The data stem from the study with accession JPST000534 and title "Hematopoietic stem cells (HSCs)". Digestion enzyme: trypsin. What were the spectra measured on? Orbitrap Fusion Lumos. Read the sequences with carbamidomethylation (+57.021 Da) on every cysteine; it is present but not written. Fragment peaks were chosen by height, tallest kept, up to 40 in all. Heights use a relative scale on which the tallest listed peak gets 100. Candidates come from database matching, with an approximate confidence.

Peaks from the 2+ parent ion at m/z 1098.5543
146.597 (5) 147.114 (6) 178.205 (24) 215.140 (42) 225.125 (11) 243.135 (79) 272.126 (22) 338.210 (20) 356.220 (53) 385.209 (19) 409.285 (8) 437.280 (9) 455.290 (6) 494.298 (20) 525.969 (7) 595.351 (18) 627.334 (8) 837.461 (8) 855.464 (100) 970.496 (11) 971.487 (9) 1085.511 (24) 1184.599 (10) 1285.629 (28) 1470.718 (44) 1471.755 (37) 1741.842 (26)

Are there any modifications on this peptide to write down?
None.

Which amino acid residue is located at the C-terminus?
It is lysine (K).

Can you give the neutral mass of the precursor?
The neutral mass is 2195.094 Da, from (m/z − 1.00728) × 2.

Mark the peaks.
y1 147.114, a2 215.140, b2-H2O 225.125, b2 243.135, VGD internal 272.126, b3-H2O 338.210, b3 356.220, LVGD internal 385.209, b4-H2O 437.280, b4 455.290, y4 494.298, y5 595.351, b6 627.334, y7-H2O 837.461, y7 855.464, y8 970.496, y9 1085.511, y10 1184.599, y11 1285.629, y13 1470.718, y16 1741.842

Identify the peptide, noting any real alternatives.
EILVGDVGQTVDDPYTTFVK
Confidence: confident, 99%
Could also be: none found